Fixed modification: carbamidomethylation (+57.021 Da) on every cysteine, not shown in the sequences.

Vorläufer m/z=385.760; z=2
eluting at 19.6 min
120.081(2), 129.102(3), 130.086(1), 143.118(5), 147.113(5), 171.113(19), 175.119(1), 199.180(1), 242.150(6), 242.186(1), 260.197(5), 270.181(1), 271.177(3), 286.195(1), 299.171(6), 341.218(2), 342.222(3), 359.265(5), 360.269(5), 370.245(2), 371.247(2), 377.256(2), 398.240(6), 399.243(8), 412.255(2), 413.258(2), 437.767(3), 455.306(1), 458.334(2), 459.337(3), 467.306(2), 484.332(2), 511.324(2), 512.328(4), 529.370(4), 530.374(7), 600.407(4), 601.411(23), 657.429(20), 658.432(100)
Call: IGAAVVLK
How sure: secure
Calculated monoisotopic mass: 769.5062 Da | Share of listed intensity explained: 34% | Backbone bonds with an ion: 7 of 7 | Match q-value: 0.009 | Precursor neutral mass: 769.505 Da
Annotation:
| m/z | ion |
|---|---|
| 147.113 | y1 |
| 260.197 | y2 |
| 359.265 | y3 |
| 458.334 | y4 |
| 529.370 | y5 |
| 600.407 | y6 |
| 657.429 | y7 |
| 171.113 | b2 |
| 242.150 | b3 |
| 412.255 | b5 |
| 511.324 | b6 |
| 129.102 | y1-H2O |
| 130.086 | y1-NH3 |
| 242.186 | y2-H2O |
| 143.118 | a2 |
| 270.181 | AVV internal |
| 299.171 | GAAV internal |
| 341.218 | AAVV internal |

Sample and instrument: Metaproteomic analysis of biological traces recovered from historical garments to identify proteins from humans, microbes and other organisms. Thirteen textile samples were analysed. Sample conditions: material: biological traces on historical clothing; extract: SDS-PAGE single band, trypsin digest. Cleavage enzyme: trypsin. The instrument used was Orbitrap Astral.